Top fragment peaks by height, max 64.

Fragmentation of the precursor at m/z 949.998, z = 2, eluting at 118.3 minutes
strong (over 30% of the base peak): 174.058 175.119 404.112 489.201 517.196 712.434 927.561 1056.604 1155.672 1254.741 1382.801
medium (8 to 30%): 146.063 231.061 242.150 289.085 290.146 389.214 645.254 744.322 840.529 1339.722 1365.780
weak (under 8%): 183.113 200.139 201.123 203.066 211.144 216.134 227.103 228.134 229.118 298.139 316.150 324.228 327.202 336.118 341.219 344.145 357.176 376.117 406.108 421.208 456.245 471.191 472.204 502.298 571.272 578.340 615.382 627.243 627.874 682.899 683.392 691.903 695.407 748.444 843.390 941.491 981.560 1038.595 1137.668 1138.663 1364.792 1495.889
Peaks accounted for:
175.119	y1
290.146	y2
389.214	y3
502.298	y4
615.382	y5
712.434	y6
840.529	y7
927.561	y8
1056.604	y9
1155.672	y10
578.340	y10++
1254.741	y11
627.874	y11++
1382.801	y12
691.903	y12++
1495.889	y13
748.444	y13++
174.058	b1
289.085	b2
404.112	b3
517.196	b4
645.254	b5
744.322	b6
843.390	b7
695.407	y6-NH3
1038.595	y9-H2O
1137.668	y10-H2O
1364.792	y12-H2O
1365.780	y12-NH3
682.899	y12-H2O++
683.392	y12-NH3++
627.243	b5-H2O
146.063	a1
376.117	a3
489.201	a4
941.491	p-NH3++
200.139	internal QV-CO
201.123	internal DI-CO
203.066	internal DD-CO
211.144	internal PL
216.134	internal SK
228.134	internal QV
229.118	internal DI
231.061	internal DD
242.150	internal IQ
298.139	internal VES-H2O
316.150	internal VES
324.228	internal PLL
327.202	internal QVV
341.219	internal IQV
344.145	internal DDI
357.176	internal DIQ
456.245	internal DIQV
472.204	internal DDIQ
Best candidate: [+42.0106]-MDDIQVVESKPLLVDR (confidence 99%)
Modified residues: acetylation on the N-terminus
Elemental formula: C82H139N21O28S
Theoretical neutral mass: 1897.9819 Da
Matched intensity: 96%
Cleavages seen: 15 of 15
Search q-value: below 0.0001
Protein match: N-myc downstream regulated 1a (ndrg1a, A0A8C4I191)
Location: 107-122
Organism: Dicentrarchus labrax

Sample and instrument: Sample: Dicentrarchus labrax. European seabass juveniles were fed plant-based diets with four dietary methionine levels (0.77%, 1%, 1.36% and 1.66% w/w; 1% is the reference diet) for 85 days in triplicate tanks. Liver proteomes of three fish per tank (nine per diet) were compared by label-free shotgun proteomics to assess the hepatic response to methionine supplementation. The sample was digested using trypsin. MS/MS acquired on Q Exactive.